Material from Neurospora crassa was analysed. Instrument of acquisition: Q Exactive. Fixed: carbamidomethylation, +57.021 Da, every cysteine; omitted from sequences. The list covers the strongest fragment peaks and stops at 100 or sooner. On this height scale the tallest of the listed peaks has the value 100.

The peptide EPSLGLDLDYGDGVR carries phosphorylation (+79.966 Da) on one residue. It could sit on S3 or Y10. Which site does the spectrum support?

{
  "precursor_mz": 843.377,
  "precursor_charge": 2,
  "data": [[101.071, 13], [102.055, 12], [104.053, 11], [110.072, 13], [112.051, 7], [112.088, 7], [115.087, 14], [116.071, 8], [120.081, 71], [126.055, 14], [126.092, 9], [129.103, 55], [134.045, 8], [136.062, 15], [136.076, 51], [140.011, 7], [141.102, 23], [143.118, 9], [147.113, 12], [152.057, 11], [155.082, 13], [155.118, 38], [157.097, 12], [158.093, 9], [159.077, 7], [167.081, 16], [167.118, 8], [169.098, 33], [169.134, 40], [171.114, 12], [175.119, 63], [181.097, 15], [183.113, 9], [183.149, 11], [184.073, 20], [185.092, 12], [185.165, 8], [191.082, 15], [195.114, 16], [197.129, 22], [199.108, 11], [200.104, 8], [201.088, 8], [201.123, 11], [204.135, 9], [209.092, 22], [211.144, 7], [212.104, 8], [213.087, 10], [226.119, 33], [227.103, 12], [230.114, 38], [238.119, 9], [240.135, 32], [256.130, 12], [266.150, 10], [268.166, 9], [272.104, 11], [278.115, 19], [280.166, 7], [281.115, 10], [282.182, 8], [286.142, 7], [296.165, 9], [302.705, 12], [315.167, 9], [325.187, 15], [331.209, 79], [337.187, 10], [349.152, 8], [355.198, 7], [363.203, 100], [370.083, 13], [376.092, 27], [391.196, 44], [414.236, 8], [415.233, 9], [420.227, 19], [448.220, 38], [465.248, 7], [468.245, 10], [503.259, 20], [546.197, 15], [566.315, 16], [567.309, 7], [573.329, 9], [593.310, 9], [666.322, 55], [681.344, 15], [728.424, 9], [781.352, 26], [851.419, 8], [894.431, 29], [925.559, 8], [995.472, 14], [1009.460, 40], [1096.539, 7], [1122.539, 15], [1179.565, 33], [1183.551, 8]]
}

With the modification at S3, the peptide reads EPS[Phospho]LGLDLDYGDGVR. Evidence: y6 at 666.322, y9 at 1009.460 and y11 at 1179.565. Fits S3. Does not fit Y10.

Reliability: 0.99
Ions assigned: a1 102.055, immonium R-NH3 112.088, immonium Y 136.076, y1-NH3 158.093, y1 175.119, a2 199.108, b2-H2O 209.092, b2 227.103, internal-GLD 286.142, y3 331.209, b3-H2O 376.092, y5 503.259, b5-H2O 546.197, y6 666.322, y13-H3PO4 2+ 681.344, y7 781.352, y8 894.431, y9 1009.460, y10 1122.539, y11 1179.565